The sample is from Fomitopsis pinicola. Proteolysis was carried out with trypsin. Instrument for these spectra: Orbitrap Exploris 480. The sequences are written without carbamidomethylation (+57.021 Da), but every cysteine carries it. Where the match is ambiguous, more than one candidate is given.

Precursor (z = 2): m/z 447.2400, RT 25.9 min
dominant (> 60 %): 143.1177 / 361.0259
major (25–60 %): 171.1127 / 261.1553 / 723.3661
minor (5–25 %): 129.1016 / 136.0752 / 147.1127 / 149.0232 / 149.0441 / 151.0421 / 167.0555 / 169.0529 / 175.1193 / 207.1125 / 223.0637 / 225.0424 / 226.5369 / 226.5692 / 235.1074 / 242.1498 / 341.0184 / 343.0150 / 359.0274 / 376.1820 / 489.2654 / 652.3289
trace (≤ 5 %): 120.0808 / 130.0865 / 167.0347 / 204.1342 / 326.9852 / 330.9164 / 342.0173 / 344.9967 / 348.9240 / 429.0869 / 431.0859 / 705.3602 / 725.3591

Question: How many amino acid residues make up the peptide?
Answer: Number of residues: 9.

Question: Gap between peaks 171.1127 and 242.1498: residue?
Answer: The two peaks differ by 71.0371; this matches alanine (A), residue mass 71.0371.

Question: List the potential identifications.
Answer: AVAYLDGGK (near certain)

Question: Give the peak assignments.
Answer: 129.1016 (y1-H2O), 130.0865 (y1-NH3), 136.0752 (imm Y), 143.1177 (a2), 147.1127 (y1), 171.1127 (b2), 204.1342 (y2), 207.1125 (internal AY-CO), 235.1074 (internal AY), 242.1498 (b3), 261.1553 (y3), 376.1820 (y4), 489.2654 (y5), 652.3289 (y6), 705.3602 (y7-H2O), 723.3661 (y7)